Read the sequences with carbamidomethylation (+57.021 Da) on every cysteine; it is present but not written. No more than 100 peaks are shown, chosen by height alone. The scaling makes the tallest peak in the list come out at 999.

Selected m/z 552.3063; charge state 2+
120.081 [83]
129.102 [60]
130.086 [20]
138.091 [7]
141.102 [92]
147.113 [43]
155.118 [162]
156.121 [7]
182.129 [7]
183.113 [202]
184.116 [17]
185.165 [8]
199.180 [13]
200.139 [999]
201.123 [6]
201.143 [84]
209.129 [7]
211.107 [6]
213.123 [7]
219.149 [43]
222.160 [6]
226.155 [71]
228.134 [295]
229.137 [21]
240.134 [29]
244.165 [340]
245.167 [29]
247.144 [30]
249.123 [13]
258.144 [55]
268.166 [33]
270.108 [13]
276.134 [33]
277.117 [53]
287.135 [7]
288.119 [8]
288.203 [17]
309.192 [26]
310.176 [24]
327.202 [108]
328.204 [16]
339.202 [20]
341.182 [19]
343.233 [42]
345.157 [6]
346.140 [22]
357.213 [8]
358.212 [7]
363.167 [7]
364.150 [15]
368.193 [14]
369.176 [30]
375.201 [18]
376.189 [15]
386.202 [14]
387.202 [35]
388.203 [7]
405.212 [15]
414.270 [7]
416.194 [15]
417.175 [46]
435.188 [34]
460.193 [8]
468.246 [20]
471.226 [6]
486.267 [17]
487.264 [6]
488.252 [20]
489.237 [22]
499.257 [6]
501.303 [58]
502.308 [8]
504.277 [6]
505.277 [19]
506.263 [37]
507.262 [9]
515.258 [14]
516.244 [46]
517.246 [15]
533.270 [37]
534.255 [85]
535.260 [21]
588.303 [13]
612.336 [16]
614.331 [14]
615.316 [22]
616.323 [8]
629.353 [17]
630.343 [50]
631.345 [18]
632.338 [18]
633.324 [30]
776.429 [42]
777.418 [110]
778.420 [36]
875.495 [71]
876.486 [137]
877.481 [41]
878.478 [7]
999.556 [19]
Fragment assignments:
120.081,F immonium
129.102,y1-H2O
130.086,y1-NH3
147.113,y1
200.139,a2
201.143,a2 13C
211.107,b2-NH3
219.149,internal VF-CO
226.155,y2-H2O
228.134,b2
229.137,b2 13C
240.134,internal SAV-H2O
244.165,y2
245.167,y2 13C
247.144,internal VF
249.123,internal FQ[+0.9840]-CO
258.144,internal SAV
268.166,internal AVP
270.108,internal Q[+0.9840]SA-H2O
277.117,internal FQ[+0.9840]
288.119,internal Q[+0.9840]SA
309.192,b3-H2O
310.176,b3-NH3
327.202,b3
328.204,b3 13C
343.233,y3
346.140,internal FQ[+0.9840]S-H2O
364.150,internal FQ[+0.9840]S
376.189,internal VFQ[+0.9840]
414.270,y4
435.188,internal FQ[+0.9840]SA
501.303,y5
502.308,y5 13C
612.336,y6-H2O
630.343,y6
631.345,y6 13C
777.418,y7
778.420,y7 13C
876.486,y8
Candidates:
  NIVFQ[+0.9840]SAVPK (almost certain, 99%)
PTMs: deamidation on Q5
Backbone bonds with an ion: 8 of 9
Protein match: ADP-ribosylation factor-binding protein GGA1 (GGA1, Q9UJY5)
Precursor neutral mass: 1102.598 Da

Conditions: The sample was prepared from Homo sapiens. The peptides come from proteins digested with trypsin. MS/MS fragmentation: HCD.